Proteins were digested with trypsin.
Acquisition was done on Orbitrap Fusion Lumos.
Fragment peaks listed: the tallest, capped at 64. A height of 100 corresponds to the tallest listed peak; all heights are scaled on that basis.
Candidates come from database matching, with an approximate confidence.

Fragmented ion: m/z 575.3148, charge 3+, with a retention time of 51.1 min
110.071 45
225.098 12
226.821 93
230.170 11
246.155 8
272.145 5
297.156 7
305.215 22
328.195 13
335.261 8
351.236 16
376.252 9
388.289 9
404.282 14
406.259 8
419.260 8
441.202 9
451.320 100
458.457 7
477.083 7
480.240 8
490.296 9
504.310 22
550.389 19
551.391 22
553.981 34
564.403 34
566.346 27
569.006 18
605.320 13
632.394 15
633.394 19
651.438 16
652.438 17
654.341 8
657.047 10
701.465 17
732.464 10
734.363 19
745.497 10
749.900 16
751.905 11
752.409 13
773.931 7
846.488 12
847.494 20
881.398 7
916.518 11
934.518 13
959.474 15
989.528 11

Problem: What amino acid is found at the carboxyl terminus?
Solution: K (lysine).

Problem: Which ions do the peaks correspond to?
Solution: 451.320: y1 +K[TMTpro], 564.403: y2 +L, 701.465: y3 +H, 351.236: y3++, 419.260: b1 +[TMTpro]-N, 490.296: b2 +A, 605.320: b3 +D, 734.363: b4 +E, 881.398: b5 +M[Oxidation], 959.474: b7-CH4SO, 553.981: p-CH4SO+++, 110.071: imm(H), 305.215: cleaved tag

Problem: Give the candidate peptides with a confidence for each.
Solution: [TMTpro]-NADEM[Oxidation]AAHLK[TMTpro] - near certain